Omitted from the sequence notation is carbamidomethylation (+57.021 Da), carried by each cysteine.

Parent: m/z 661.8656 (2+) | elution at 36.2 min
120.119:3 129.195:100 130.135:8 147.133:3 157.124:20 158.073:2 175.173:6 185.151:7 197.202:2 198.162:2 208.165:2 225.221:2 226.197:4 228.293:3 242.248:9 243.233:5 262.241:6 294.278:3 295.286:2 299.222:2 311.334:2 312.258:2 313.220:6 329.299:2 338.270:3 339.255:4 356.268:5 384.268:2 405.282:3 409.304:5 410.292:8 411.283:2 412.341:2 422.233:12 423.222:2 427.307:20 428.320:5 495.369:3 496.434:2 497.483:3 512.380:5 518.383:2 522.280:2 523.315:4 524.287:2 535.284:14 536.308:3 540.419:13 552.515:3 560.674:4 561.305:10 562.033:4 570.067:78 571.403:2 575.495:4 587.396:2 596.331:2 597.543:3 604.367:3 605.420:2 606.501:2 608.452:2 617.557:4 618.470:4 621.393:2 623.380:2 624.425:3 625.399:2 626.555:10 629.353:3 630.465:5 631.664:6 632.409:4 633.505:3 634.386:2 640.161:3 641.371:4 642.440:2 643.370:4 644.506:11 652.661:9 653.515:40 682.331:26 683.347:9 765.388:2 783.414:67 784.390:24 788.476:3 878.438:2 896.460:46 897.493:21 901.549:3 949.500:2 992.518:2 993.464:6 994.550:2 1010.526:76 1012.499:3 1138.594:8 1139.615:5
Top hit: ALKNLTFLCSR
Match confidence: very likely
PTMs: only the fixed ones
Chemical formula: C58H99N17O16S
Precursor mass error: -0.8 ppm
Observed mass: 1321.717 Da
Marked peaks: y5 = 682.331 | y7 = 896.460 | y8 = 1010.526 | y9 = 1138.594 | b3 = 313.220 | b7 = 788.476 | b8 = 901.549 | y7-H2O = 878.438 | y8-H2O = 992.518 | y8-NH3 = 993.464 | b5-NH3 = 523.315 | b6-H2O = 623.380 | b9-H2O²⁺ = 522.280

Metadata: The sample: run type: standard. Precursors were fragmented using HCD. The peptides are synthetic standards.